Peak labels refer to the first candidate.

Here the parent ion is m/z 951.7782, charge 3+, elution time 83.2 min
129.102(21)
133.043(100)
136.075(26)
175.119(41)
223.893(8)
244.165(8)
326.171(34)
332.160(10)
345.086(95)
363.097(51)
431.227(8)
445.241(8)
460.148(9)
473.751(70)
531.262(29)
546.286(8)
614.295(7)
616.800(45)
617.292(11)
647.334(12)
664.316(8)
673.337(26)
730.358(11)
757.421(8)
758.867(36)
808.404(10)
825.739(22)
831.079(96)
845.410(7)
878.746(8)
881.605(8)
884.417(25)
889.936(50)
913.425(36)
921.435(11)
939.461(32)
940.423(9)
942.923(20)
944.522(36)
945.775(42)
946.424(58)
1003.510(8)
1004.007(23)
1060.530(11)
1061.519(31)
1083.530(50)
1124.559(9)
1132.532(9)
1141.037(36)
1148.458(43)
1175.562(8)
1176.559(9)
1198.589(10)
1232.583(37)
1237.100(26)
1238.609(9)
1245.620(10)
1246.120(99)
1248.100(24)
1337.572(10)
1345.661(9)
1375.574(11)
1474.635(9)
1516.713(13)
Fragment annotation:
133.043 immonium C(cam)
136.075 immonium Y
175.119 y1
326.171 int. PLD
345.086 b3-H2O
363.097 b3
445.241 y7++
460.148 b4
473.751 y8++
531.262 y9++
546.286 y4
614.295 int. PLDC(+57.02)K
616.800 y11++
647.334 y5
673.337 y12++
730.358 y13++
757.421 y6-H2O
758.867 y14++
808.404 y15++
831.079 y22+++
884.417 y23+++
889.936 y16++
913.425 y24+++
939.461 y17++
945.775 parent-H2O+++
1003.510 y18++
1061.519 y9
1083.530 y19++
1132.532 y20-NH3++
1141.037 y20++
1175.562 y10
1176.559 y10 isotope
1232.583 y11
1237.100 y22-H2O++
1246.120 y22++
1337.572 b11
1345.661 y12
1516.713 y14
Proposed sequence: DSC(+57.02)PLDC(+57.02)KVYVGNLGNN(+0.98)GNKTELER [90%]; DSC(+57.02)PLDC(+57.02)KVYVGNLGNNGN(+0.98)KTELER [5%]
Same sequence; the site is what is uncertain.
Mods: carbamidomethylation on C3, carbamidomethylation on C7 and deamidation on N17
Formula: C117H189N35O44S2
Matched intensity: 75%
Protein: Serine/arginine-rich splicing factor 3 (SRSF3, P84103)
Protein positions: 4-28
Species: Homo sapiens
Precursor neutral mass: 2852.313 Da

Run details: This sample is of Homo sapiens origin. Experimental condition: strain: K562; material: nuclear fraction; extract: total protein; method: nanoLC-MS/MS Q Exactive Plus, data-dependent. Proteolysis was carried out with trypsin. Fragmentation | HCD.